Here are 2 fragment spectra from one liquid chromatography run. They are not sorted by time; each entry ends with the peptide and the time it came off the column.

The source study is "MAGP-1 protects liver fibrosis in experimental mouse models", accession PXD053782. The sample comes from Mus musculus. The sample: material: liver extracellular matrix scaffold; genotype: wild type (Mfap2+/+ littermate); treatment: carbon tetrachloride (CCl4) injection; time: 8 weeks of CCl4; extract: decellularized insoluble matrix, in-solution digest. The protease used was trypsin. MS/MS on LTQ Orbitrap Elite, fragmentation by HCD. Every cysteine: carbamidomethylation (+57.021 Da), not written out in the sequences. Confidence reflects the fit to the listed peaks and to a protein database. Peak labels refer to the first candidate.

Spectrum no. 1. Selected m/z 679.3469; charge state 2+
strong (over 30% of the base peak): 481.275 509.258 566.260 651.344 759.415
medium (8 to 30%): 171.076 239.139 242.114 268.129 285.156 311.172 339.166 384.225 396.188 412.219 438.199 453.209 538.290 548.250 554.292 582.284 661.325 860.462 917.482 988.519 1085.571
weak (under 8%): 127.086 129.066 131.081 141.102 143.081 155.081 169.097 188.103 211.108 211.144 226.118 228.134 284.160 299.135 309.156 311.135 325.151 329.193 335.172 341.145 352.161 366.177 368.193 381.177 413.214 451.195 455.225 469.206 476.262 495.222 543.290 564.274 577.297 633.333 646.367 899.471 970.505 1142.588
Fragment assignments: {"329.193": "y3", "476.262": "y4", "646.367": "y6", "759.415": "y7", "860.462": "y8", "917.482": "y9", "988.519": "y10", "1085.571": "y11", "543.290": "y11 2+", "1142.588": "y12", "129.066": "b2", "899.471": "y9-H2O", "970.505": "y10-H2O", "352.161": "b5-H2O", "188.103": "a3"}
Peptide call: GASGPAGTP(ox)GLFGPR
Match confidence: 90%
Other contenders: none
RT: 35.7 min

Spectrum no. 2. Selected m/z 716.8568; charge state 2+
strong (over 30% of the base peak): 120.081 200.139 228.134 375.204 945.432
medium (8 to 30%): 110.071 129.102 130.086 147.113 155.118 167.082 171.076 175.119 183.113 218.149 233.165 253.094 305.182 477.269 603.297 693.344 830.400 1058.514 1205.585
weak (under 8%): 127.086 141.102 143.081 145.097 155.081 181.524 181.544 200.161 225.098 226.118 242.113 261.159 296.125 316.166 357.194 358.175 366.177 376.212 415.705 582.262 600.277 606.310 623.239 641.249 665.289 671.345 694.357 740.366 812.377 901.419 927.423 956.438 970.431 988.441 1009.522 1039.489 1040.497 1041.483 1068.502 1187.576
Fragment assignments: {"147.113": "y1", "218.149": "y2", "305.182": "y3", "376.212": "y4", "477.269": "y5", "606.310": "y6", "693.344": "y7", "830.400": "y8", "415.705": "y8 2+", "945.432": "y9", "1058.514": "y10", "1205.585": "y11", "603.297": "y11 2+", "228.134": "b2", "375.204": "b3", "740.366": "b6", "956.438": "b8", "129.102": "y1-H2O", "130.086": "y1-NH3", "812.377": "y8-H2O", "927.423": "y9-H2O", "1040.497": "y10-H2O", "1041.483": "y10-NH3", "1187.576": "y11-H2O", "357.194": "b3-H2O", "358.175": "b3-NH3", "1039.489": "b9-H2O", "200.139": "a2", "225.098": "HS internal", "233.165": "LF-CO internal", "253.094": "N(deam)H internal", "261.159": "LF internal", "366.177": "LN(deam)H internal", "110.071": "Imm-H", "120.081": "Imm-F"}
Peptide call: NLFLN(deam)HSETASAK
Match confidence: 99%
Other contenders: none
RT: 29.4 min